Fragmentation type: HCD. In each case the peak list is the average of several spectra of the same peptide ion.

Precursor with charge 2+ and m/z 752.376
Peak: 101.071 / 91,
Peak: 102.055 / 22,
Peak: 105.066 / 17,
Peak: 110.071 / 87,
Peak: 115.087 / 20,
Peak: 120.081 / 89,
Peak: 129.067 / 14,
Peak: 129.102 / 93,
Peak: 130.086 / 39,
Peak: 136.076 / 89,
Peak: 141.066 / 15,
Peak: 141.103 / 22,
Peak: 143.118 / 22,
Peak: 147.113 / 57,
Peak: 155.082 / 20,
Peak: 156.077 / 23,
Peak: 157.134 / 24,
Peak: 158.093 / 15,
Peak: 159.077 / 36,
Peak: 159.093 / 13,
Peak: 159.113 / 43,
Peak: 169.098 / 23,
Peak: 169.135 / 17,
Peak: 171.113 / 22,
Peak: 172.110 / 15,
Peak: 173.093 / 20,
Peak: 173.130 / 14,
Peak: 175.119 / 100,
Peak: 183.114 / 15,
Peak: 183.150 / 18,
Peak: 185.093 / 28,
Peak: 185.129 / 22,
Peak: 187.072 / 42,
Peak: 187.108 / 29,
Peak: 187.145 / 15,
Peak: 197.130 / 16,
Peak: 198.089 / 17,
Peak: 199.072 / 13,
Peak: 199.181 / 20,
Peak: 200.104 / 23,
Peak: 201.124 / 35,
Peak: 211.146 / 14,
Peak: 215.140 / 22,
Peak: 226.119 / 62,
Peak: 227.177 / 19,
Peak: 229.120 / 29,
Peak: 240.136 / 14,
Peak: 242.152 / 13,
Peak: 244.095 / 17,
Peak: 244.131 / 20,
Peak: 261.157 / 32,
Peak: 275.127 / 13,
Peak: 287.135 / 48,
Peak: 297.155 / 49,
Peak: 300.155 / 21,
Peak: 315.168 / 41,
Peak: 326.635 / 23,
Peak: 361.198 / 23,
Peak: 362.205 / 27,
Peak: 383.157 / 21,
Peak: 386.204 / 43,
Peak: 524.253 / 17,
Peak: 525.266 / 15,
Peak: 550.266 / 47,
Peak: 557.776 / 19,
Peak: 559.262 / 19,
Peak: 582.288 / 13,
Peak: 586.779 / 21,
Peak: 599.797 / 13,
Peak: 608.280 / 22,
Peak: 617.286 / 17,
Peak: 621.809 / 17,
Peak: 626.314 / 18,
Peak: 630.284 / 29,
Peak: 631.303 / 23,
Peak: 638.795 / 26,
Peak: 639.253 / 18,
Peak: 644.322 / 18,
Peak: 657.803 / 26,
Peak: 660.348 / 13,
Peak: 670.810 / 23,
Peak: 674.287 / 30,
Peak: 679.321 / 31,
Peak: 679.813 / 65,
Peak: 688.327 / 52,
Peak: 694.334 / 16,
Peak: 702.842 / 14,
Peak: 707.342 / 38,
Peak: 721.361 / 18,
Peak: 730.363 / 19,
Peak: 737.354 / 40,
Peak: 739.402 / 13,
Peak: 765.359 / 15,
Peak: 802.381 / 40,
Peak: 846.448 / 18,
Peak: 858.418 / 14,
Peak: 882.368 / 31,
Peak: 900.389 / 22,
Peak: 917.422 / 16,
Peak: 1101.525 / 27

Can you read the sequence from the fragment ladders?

The precursor, m/z 752.376 with charge state 2+, has neutral mass 1502.737 Da.

y series, read from the C-terminus, starting from water plus a proton (19.018):
y1 147.113: +128.095 = K
y2 261.157: +114.044 = N
y3 362.205: +101.048 = T
y4 525.266: +163.061 = Y
y5 626.314: +101.048 = T
y6 739.402: +113.088 = L/I
Taking the last y ion from MH+ leaves 764.34 = unidentified residues

b series | from N-terminus | start H+ (1.007):
b2 187.108: +186.101 = a mass that would fit S + V
b3 315.168: +128.060 = Q
b4 386.204: +71.036 = A
b? 765.359: +379.155 = unidentified residues

Reading, N- to C-terminus: [186.101]QA[379.155]LTYTNK (unresolved stretches are given as masses). Any L could be I.

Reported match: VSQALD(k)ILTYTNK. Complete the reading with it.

VS accounts for the 186.101 gap (calc. 186.100).
LD(k)I accounts for the 379.155 gap (calc. 379.151).
Calculated mass 1502.738 Da; observed 1502.737 Da.

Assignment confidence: secure
Interpreted peaks:
| m/z | ion |
|---|---|
| 147.113 | y1 +K |
| 261.157 | y2 +N |
| 362.205 | y3 +T |
| 525.266 | y4 +Y |
| 626.314 | y5 +T |
| 739.402 | y6 +L |
| 702.842 | y12 2+ |
| 187.108 | b2 +VS |
| 315.168 | b3 +Q |
| 386.204 | b4 +A |
| 765.359 | b7 +LD(k)I |
| 129.102 | y1-H2O |
| 130.086 | y1-NH3 |
| 244.131 | y2-NH3 |
| 361.198 | y6-H2O 2+ |
| 1101.525 | y9-NH3 |
| 586.779 | y10-NH3 2+ |
| 694.334 | y12-NH3 2+ |
| 169.098 | b2-H2O |
| 297.155 | b3-H2O |
| 159.113 | a2 |
| 737.354 | a7 |
| 287.135 | SQA internal |
| 101.071 | immonium Q |
| 136.076 | immonium Y |